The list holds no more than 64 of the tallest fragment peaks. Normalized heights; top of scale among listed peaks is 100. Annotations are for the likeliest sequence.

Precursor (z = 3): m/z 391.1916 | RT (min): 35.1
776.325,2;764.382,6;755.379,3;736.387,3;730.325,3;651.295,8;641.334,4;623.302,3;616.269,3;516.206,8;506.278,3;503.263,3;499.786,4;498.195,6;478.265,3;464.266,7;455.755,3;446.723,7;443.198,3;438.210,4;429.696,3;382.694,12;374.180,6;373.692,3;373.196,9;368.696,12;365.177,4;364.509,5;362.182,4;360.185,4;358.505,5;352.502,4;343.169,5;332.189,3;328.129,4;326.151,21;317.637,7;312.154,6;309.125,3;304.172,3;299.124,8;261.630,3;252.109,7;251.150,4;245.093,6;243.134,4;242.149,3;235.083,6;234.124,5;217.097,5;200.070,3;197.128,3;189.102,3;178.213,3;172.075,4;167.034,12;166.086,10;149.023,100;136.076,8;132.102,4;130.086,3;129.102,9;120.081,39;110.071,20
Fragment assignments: 166.086 y1 +F; 252.109 b2 +NH; 261.630 b4^2 +NR; 651.295 b5 +E; 326.151 b5^2; 764.382 b6 +L; 382.694 b6^2; 446.723 b7^2 +Q; 503.263 y4-H2O; 235.083 b2-NH3; 317.637 b5-NH3^2; 373.692 b6-H2O^2; 374.180 b6-NH3^2; 438.210 b7-NH3^2; 623.302 a5; 736.387 a6; 110.071 immonium H; 120.081 immonium F
Proposed peptide: NHNRELQNF [0.99]
Formula: C49H74N18O16 | Precursor error: -0.0 ppm | Share of listed intensity explained: 35% | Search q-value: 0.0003 | Source protein: Inositol 1,4,5-trisphosphate-gated calcium channel ITPR2 (ITPR2, Q14571) | Protein positions: 1931-1939 | Organism: Homo sapiens | Measured neutral mass: 1170.553 Da

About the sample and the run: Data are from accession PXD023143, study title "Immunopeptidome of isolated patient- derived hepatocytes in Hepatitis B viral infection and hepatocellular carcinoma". Sample from Homo sapiens. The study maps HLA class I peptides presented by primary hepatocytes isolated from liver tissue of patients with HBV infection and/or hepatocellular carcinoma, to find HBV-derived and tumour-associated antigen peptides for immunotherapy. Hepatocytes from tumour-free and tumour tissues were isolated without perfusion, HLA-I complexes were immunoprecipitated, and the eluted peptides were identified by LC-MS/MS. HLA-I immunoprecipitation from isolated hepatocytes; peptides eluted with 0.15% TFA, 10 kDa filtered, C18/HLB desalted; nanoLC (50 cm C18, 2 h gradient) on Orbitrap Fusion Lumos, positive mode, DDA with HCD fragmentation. The sample: extract: HLA-I bound peptides (immunoprecipitation). Digestion enzyme: none used. Precursors were fragmented using HCD; instrument: Orbitrap Fusion Lumos.